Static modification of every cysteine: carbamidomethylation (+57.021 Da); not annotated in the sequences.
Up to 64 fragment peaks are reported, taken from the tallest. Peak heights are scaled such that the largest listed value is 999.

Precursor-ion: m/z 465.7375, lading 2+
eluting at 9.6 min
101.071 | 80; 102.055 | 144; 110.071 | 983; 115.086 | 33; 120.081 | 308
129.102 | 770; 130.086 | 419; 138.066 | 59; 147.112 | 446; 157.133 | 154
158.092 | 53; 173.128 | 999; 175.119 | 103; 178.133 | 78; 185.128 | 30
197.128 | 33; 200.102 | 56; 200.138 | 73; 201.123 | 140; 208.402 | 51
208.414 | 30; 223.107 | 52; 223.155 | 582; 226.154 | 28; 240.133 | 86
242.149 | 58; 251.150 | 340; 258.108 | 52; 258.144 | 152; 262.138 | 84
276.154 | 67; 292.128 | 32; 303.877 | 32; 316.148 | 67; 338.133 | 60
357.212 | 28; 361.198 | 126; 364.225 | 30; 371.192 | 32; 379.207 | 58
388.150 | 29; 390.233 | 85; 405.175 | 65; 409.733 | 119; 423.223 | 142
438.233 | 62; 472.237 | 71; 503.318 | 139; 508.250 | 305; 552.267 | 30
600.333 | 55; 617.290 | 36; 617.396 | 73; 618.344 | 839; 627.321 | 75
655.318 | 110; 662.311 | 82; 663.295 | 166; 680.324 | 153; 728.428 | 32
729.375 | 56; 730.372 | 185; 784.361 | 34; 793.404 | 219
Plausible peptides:
1. HIQEFEK, probability 0.99
Mods: none | Molecular formula: C42H63N11O13 | Monoisotopic mass: 929.4607 Da | Precursor mass error: -0.3 ppm | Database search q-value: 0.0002 | Protein: RB1-inducible coiled-coil protein 1 (RB1CC1, Q8TDY2) | Residues: 999-1005 | Protein's organism: Homo sapiens | Observed mass: 929.460 Da | Order taken from the database: none
Peak labels: 147.11: y1 | 276.15: y2 | 423.22: y3 | 552.27: y4 | 680.32: y5 | 793.40: y6 | 251.15: b2 | 379.21: b3 | 508.25: b4 | 655.32: b5 | 784.36: b6 | 129.10: y1-H2O | 130.09: y1-NH3 | 258.14: y2-H2O | 662.31: y5-H2O | 663.30: y5-NH3 | 361.20: b3-H2O | 223.16: a2 | 627.32: a5 | 242.15: internal-IQ | 258.11: internal-QE | 371.19: internal-IQE | 405.18: internal-QEF | 101.07: immonium Q | 102.06: immonium E | 110.07: immonium H | 120.08: immonium F

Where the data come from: Taxon: Homo sapiens. Conditions of this sample: material: right atrium biopsy; clinical group: mitral valve regurgitation; fraction: 11. Enzymatic digestion was performed using trypsin. Precursors were fragmented using HCD; instrument: Q Exactive.